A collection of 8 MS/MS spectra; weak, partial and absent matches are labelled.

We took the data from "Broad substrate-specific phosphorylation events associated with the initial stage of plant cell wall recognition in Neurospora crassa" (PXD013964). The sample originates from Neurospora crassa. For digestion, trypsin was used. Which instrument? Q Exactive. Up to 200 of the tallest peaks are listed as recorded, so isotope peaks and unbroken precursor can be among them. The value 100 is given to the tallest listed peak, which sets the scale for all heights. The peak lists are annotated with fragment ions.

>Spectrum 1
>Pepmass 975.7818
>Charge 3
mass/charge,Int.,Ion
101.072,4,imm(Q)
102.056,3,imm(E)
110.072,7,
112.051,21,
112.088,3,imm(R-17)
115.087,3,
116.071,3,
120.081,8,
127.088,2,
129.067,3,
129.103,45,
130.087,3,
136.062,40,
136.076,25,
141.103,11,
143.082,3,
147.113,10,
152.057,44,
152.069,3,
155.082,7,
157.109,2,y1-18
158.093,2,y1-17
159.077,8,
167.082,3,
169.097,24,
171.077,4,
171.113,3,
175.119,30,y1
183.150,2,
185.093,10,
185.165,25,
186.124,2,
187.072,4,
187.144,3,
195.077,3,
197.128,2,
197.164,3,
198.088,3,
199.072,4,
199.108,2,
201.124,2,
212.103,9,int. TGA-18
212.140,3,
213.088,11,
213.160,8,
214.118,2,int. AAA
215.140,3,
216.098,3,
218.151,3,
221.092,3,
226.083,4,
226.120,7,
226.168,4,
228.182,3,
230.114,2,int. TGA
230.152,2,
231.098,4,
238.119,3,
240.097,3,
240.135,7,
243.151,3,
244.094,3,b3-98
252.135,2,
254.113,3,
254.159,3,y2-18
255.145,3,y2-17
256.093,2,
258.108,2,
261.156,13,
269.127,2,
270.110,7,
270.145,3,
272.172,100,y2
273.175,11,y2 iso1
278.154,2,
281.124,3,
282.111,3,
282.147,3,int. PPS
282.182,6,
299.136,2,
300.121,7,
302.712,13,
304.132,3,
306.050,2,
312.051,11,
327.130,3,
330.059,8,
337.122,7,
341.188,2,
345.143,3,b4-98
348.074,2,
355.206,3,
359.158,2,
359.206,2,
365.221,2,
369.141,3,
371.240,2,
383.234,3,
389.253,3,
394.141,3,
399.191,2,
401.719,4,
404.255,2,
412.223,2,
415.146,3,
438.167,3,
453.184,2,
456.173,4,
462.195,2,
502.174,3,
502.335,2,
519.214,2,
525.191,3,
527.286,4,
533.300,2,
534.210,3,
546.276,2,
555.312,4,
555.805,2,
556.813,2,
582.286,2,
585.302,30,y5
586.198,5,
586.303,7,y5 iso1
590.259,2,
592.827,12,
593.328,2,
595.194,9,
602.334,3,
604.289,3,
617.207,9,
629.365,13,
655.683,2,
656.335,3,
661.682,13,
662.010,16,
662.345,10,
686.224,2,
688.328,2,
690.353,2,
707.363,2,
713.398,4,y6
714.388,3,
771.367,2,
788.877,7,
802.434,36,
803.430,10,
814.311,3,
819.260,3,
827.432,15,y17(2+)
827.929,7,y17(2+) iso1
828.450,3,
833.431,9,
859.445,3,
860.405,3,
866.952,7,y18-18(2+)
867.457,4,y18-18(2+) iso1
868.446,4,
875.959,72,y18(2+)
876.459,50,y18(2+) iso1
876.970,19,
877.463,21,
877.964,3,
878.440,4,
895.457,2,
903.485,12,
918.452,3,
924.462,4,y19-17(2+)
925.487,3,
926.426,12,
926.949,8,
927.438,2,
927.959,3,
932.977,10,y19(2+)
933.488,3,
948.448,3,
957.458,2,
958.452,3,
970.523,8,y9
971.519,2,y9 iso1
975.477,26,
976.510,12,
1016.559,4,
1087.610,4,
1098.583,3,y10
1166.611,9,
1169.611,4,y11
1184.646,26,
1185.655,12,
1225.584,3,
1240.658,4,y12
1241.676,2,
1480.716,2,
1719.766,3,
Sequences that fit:
1) S[Phospho]SSTESSTTINPPSTGAAAQGSLKPSEPR (low)
2) SSSTES[Phospho]STTINPPSTGAAAQGSLKPSEPR (very low)
3) SSST[Phospho]ESSTTINPPSTGAAAQGSLKPSEPR (very low)
4) SSS[Phospho]TESSTTINPPSTGAAAQGSLKPSEPR (very low)
The doubt is over which residue is modified.
Precursor neutral mass: 2924.324 Da

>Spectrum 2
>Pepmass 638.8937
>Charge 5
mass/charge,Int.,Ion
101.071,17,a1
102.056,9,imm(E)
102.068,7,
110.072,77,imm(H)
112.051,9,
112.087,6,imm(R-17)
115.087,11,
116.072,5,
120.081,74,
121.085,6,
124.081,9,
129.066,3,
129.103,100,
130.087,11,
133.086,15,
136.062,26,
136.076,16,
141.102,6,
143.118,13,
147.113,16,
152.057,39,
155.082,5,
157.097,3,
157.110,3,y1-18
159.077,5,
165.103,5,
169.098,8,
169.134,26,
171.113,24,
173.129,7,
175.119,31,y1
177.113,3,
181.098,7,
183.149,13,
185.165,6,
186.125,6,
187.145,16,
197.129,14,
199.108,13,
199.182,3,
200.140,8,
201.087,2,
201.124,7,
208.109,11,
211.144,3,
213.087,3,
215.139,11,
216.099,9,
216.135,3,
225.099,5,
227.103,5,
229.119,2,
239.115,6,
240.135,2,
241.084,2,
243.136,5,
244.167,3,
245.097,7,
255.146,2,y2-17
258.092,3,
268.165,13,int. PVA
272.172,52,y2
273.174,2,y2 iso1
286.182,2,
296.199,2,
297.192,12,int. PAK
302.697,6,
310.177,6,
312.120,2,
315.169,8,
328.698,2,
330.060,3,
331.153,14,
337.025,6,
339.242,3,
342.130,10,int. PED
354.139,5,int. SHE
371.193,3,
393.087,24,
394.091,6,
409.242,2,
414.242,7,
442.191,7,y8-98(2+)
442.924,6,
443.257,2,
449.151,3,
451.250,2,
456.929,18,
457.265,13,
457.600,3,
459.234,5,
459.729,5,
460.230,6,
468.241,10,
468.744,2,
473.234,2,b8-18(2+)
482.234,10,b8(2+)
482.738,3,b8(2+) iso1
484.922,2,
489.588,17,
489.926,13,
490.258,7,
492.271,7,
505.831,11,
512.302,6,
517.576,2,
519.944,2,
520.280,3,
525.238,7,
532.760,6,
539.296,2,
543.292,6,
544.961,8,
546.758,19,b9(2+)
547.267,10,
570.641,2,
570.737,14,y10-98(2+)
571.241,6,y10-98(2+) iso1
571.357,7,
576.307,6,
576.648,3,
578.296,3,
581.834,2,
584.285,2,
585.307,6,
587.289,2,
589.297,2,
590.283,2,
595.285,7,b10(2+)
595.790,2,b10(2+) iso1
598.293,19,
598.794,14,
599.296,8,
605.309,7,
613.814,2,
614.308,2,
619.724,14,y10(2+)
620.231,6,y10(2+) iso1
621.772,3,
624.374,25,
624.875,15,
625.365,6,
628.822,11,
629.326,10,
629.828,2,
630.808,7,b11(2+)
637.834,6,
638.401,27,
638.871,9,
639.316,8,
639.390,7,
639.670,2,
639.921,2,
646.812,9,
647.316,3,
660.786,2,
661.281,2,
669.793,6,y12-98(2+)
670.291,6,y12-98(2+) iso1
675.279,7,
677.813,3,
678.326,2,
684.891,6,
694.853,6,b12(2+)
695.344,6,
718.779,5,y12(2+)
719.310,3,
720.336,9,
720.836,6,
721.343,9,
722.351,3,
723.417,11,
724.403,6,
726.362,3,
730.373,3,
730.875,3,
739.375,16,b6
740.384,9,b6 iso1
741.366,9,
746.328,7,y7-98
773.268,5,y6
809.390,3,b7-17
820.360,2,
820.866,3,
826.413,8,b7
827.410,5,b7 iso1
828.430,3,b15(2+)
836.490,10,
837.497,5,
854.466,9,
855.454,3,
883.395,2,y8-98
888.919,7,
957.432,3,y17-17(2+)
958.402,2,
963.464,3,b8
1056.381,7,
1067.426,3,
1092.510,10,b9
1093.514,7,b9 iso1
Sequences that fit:
1) QLRPEDSHEPAKPVAVPTPC[Carbamidomethyl]HASSC[Carbamidomethyl]S[Phospho]PR (moderate)
2) QLRPEDSHEPAKPVAVPTPC[Carbamidomethyl]HAS[Phospho]SC[Carbamidomethyl]SPR (very low)
3) QLRPEDSHEPAKPVAVPTPC[Carbamidomethyl]HASS[Phospho]C[Carbamidomethyl]SPR (very low)
The doubt is over which residue is modified.
Organism: Neurospora crassa
Precursor neutral mass: 3189.432 Da

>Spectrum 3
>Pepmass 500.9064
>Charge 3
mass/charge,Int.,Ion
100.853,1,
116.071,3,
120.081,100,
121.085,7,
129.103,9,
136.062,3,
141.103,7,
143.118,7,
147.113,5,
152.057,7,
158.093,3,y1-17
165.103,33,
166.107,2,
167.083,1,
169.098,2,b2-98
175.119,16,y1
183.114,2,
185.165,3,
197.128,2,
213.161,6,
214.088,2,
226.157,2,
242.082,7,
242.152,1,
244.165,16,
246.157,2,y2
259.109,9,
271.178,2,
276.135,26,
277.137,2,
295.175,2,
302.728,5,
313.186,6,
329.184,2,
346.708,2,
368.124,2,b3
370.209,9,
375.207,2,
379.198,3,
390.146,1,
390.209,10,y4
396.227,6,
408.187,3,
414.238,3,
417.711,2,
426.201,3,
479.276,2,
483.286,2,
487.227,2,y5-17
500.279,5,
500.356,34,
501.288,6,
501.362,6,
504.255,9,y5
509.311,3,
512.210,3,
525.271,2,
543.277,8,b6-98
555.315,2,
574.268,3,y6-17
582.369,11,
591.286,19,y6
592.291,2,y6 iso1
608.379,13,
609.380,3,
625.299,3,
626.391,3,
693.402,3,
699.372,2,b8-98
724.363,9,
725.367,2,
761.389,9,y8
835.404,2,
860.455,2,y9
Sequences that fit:
1) S[Phospho]VTSSVVGLSNGSAR (moderate)
2) SVTSS[Phospho]VVGLSNGSAR (very low)
3) SVT[Phospho]SSVVGLSNGSAR (very low)
4) SVTS[Phospho]SVVGLSNGSAR (very low)
The doubt is over which residue is modified.
Organism: Neurospora crassa
Precursor neutral mass: 1499.697 Da

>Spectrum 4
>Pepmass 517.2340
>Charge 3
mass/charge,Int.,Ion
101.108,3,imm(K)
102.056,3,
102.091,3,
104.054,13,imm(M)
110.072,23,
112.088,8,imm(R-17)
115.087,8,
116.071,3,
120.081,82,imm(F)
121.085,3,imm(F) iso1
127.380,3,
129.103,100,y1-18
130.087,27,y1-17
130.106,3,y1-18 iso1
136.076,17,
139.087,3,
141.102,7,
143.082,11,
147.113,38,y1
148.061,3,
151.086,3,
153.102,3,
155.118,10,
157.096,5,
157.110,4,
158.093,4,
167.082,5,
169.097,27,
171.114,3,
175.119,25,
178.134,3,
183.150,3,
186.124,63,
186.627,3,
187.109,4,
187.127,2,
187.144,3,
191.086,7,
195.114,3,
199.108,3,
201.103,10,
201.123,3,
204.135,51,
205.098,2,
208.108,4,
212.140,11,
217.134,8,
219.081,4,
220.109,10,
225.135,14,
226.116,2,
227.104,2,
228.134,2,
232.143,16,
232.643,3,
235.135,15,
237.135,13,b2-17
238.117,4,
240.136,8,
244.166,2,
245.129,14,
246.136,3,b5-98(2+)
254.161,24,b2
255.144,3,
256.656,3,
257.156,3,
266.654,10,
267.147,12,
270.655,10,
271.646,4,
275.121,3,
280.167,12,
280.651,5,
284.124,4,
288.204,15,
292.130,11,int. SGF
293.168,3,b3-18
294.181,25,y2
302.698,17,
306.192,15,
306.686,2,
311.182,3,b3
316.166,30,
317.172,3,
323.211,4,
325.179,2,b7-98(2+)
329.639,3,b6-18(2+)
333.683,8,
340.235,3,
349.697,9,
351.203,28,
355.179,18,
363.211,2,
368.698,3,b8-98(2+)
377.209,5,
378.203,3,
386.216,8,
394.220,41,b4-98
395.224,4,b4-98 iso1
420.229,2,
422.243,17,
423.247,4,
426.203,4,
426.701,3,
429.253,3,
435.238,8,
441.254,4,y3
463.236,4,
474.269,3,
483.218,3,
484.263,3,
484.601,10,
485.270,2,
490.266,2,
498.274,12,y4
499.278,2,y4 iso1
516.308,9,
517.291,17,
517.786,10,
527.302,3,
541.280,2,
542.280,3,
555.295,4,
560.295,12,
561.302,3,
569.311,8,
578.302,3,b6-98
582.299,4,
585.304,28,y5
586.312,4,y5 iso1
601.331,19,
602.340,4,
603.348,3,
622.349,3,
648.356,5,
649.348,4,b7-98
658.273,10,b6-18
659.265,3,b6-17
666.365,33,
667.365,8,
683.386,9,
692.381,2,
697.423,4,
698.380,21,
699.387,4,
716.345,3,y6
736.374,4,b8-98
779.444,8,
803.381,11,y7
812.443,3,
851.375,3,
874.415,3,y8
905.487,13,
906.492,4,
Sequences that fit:
1) RPGT[Phospho]PSASMSGFFK (high)
2) RPGTPS[Phospho]ASMSGFFK (very low)
The doubt is over which residue is modified.
Mods: phosphorylation on T4
Theoretical neutral mass: 1548.6796 Da
Share of listed intensity explained: 34%
Backbone bonds with an ion: 10 of 13
Organism: Neurospora crassa
Precursor neutral mass: 1548.680 Da

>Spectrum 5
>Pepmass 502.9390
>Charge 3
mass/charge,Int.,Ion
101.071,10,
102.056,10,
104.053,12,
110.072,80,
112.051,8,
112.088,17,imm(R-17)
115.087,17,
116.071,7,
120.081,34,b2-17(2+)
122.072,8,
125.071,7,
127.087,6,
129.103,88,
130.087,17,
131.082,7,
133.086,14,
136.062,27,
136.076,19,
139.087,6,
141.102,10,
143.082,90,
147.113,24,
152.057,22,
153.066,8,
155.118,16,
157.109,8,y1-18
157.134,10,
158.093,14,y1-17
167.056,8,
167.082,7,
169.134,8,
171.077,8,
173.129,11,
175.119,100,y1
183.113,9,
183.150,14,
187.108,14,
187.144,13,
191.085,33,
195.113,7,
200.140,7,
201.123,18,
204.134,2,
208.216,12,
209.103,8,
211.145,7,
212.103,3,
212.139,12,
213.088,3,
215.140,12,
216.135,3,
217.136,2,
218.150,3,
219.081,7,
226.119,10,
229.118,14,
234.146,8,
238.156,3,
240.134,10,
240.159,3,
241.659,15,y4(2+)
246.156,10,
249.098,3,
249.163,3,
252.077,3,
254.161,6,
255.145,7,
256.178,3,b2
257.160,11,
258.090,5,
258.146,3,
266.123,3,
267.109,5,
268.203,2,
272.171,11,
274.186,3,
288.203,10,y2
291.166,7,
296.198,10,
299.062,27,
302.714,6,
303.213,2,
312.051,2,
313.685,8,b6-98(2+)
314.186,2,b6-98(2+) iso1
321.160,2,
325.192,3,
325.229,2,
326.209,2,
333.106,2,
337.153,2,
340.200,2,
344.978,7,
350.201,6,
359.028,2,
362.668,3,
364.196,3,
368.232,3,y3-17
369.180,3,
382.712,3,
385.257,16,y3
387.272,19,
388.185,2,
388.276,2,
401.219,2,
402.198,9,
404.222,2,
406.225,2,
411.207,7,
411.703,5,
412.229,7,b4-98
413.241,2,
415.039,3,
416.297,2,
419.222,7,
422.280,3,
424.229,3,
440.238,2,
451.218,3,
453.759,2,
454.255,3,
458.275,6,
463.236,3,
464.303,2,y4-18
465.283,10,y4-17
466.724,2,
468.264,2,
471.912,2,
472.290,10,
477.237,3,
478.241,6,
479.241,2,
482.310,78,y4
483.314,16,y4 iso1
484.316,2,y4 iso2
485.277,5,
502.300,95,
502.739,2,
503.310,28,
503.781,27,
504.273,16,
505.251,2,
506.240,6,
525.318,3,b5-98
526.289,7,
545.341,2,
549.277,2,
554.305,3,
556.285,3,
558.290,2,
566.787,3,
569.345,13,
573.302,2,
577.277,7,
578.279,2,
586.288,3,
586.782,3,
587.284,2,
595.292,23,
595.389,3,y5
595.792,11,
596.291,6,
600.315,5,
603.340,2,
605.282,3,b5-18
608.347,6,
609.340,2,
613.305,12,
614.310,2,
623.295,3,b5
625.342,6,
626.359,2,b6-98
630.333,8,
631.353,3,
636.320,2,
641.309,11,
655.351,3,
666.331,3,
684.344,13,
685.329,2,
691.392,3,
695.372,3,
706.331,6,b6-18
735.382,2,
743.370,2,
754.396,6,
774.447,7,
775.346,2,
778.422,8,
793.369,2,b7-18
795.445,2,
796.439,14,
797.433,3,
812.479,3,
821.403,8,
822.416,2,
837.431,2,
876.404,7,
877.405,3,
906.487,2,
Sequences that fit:
1) RVSS[Phospho]ITSTIPPLR (very low)
2) RVS[Phospho]SITSTIPPLR (very low)
3) RVSSIT[Phospho]STIPPLR (very low)
4) RVSSITS[Phospho]TIPPLR (very low)
The doubt is over which residue is modified.
Organism: Neurospora crassa
Precursor neutral mass: 1505.795 Da

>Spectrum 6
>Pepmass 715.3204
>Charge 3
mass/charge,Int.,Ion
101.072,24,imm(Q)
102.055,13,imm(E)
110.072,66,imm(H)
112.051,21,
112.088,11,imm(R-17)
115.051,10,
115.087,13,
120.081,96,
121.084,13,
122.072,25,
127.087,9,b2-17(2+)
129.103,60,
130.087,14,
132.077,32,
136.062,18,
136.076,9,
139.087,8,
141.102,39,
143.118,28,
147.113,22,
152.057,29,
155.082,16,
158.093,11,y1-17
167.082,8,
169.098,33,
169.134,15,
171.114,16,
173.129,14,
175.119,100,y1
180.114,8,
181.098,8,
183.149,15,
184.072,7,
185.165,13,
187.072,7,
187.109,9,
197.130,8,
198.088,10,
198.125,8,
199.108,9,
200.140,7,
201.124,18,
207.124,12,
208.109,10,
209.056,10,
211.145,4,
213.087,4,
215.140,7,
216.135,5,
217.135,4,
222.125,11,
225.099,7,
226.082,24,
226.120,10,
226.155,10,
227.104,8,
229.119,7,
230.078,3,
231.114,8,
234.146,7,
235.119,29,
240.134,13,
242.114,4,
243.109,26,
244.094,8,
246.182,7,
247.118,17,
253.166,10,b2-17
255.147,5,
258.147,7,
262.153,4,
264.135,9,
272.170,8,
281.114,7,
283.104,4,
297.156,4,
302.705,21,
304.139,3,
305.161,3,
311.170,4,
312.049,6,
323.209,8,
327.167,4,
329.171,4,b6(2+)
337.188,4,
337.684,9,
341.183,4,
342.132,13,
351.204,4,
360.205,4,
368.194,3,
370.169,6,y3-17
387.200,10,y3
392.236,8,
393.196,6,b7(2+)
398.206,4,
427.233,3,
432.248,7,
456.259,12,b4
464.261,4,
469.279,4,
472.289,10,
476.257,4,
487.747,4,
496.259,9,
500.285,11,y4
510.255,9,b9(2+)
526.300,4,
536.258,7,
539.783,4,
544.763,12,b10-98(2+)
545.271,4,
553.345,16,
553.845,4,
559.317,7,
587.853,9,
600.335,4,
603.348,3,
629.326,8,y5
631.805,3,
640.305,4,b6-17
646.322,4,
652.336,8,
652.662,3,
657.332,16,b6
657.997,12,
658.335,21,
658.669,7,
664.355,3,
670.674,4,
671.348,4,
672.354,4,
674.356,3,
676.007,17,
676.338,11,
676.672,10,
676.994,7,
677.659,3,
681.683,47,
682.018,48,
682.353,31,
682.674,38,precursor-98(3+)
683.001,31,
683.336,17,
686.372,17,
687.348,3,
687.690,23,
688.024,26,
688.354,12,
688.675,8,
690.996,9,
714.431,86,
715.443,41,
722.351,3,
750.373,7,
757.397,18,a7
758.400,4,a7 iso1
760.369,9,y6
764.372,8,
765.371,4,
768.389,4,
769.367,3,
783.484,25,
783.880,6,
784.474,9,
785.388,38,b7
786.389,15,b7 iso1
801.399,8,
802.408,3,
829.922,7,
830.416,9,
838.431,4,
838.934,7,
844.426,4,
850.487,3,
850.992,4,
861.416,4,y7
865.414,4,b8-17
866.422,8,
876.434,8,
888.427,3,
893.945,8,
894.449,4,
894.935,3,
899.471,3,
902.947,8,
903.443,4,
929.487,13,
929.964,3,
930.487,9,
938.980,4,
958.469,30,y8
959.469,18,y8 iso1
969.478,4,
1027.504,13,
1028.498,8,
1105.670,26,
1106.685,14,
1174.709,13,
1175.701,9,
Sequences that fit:
1) LRADSNQPHS[Phospho]PTMELPDR (high)
Mods: phosphorylation on S10
Theoretical neutral mass: 2142.9518 Da
Share of listed intensity explained: 21%
Backbone bonds with an ion: 11 of 17
Organism: Neurospora crassa
Precursor neutral mass: 2142.939 Da

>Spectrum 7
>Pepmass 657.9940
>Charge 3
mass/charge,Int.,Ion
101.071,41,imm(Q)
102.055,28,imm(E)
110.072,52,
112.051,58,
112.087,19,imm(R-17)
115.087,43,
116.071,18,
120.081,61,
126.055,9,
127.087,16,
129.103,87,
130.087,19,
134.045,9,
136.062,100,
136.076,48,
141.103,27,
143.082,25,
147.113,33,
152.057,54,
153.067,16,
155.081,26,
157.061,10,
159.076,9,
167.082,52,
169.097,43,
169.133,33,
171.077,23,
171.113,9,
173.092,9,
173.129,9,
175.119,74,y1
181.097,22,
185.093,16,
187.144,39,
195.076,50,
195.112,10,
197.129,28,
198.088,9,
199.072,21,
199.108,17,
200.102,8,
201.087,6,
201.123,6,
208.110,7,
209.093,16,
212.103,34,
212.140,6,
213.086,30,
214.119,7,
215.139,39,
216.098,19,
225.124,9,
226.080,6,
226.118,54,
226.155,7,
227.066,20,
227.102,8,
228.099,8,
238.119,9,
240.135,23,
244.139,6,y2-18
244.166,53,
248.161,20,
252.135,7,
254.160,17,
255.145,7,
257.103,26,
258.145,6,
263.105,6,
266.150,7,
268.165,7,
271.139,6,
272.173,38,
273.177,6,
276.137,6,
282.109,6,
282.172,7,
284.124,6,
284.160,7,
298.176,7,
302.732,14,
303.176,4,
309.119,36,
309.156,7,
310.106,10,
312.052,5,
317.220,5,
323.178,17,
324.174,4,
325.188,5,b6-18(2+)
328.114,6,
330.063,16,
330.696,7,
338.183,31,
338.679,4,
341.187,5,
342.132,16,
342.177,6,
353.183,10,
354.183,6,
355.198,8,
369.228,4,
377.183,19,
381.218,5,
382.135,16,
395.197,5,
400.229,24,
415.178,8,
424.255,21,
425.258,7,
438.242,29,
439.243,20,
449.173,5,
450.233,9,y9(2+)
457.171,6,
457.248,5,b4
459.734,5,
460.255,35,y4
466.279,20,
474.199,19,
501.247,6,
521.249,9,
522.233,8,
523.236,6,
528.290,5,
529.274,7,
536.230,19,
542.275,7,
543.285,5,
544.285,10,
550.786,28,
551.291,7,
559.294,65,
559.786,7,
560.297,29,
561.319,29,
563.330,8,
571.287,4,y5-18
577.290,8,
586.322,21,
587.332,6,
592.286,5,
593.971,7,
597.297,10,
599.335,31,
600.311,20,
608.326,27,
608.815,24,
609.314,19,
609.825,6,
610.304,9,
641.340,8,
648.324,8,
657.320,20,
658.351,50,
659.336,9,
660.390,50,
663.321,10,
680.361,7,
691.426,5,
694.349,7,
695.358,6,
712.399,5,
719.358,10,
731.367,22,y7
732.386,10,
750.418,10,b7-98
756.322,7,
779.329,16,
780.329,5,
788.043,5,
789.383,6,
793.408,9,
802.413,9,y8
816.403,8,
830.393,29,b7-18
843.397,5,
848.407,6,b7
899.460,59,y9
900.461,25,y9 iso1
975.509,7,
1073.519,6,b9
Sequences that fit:
1) ARTQPLT[Phospho]PQPAAAEPTSR (low)
2) ART[Phospho]QPLTPQPAAAEPTSR (very low)
The doubt is over which residue is modified.
Organism: Neurospora crassa
Precursor neutral mass: 1970.960 Da

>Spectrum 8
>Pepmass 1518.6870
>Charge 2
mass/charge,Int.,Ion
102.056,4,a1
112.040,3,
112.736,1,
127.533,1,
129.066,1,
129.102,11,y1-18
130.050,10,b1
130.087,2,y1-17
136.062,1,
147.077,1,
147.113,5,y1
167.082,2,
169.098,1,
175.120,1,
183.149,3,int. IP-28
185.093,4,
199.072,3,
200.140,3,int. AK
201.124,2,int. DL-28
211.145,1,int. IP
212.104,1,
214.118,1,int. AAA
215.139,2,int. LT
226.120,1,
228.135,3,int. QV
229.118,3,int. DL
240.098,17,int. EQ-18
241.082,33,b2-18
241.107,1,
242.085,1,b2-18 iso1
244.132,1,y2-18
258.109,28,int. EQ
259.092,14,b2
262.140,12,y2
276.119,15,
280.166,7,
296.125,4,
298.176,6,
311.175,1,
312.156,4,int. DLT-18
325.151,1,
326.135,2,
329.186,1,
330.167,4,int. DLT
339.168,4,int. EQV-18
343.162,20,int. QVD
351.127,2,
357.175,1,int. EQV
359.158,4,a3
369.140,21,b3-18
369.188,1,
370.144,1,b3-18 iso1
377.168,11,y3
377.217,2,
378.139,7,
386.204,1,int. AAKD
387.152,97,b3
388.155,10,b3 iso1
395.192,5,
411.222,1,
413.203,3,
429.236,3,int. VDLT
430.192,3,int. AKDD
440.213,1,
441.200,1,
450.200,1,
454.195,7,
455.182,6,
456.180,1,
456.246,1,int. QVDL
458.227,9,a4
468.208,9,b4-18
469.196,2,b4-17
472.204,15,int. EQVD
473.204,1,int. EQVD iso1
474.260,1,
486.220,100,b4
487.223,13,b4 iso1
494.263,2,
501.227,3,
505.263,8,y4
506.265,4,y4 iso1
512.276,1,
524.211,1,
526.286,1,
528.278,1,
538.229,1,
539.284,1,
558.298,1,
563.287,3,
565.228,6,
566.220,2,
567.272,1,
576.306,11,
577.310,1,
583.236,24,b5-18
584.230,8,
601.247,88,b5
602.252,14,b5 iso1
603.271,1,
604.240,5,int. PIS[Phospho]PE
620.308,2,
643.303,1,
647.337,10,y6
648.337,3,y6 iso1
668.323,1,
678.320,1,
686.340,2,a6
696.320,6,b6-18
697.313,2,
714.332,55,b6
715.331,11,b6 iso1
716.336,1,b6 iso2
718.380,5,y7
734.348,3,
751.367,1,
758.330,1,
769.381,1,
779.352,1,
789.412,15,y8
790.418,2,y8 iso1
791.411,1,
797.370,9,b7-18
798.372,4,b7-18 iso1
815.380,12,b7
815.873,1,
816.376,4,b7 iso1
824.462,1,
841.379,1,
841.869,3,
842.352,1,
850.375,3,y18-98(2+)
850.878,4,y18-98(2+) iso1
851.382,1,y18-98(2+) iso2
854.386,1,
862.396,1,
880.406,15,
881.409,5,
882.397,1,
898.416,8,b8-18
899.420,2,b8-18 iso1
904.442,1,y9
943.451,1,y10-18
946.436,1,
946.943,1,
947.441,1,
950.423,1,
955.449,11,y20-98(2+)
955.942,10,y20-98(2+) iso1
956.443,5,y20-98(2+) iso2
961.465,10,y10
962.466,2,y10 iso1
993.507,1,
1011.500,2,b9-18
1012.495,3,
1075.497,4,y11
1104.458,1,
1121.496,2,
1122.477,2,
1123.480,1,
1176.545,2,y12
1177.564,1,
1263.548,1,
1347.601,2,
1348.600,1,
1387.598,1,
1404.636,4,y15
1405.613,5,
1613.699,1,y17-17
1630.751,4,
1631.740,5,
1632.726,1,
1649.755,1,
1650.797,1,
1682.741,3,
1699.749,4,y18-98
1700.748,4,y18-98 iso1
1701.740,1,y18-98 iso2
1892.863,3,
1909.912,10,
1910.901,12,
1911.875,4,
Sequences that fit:
1) [Acetyl]-SEQVDLTTIPIS[Phospho]PEGGNTNGDAAAAKDDK (very high)
Mods: acetylation on the N-terminus and phosphorylation on S12
Theoretical neutral mass: 3035.3608 Da
Share of listed intensity explained: 77%
Backbone bonds with an ion: 19 of 28
Organism: Neurospora crassa
Precursor neutral mass: 3035.359 Da